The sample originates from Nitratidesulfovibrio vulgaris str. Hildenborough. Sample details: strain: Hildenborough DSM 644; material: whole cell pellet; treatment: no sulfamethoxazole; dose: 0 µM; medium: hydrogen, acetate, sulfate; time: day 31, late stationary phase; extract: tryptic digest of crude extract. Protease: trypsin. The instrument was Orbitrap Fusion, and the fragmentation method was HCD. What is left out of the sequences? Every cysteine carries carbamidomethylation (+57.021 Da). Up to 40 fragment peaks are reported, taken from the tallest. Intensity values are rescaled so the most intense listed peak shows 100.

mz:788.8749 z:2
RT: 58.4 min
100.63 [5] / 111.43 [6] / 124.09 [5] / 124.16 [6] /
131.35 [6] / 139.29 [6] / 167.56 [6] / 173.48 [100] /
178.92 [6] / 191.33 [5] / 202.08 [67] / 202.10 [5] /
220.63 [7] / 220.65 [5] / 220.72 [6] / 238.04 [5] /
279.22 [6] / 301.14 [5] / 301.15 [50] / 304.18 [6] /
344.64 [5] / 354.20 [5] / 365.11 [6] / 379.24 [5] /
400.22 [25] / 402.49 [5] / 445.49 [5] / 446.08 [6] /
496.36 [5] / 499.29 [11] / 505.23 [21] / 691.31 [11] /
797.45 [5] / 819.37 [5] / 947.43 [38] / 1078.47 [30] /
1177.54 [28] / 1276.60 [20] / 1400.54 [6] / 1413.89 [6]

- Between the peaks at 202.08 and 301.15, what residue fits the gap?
  The residue matching the gap of 99.07 is valine (V), residue mass 99.07.

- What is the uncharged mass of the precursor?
  M = (m/z − 1.00728) × 2 = 1575.735 Da.

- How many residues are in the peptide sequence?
  Number of residues: 15.

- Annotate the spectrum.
  y5 505.23
y6 +W 691.31
y7 +Q 819.37
y9 +GA 947.43
y10 +M 1078.47
y11 +V 1177.54
y12 +V 1276.60
b2 +SN 202.08
b3 +V 301.15
b4 +V 400.22
b5 +V 499.29

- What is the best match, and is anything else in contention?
  SNVVVMGAQWGDEGK (confidence 99%)

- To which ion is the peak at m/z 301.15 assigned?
  The peak at m/z 301.15 belongs to b3, i.e. the first 3 residues (SNV), charge 1+.

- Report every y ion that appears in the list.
  y5, y6, y7, y9, y10, y11 and y12.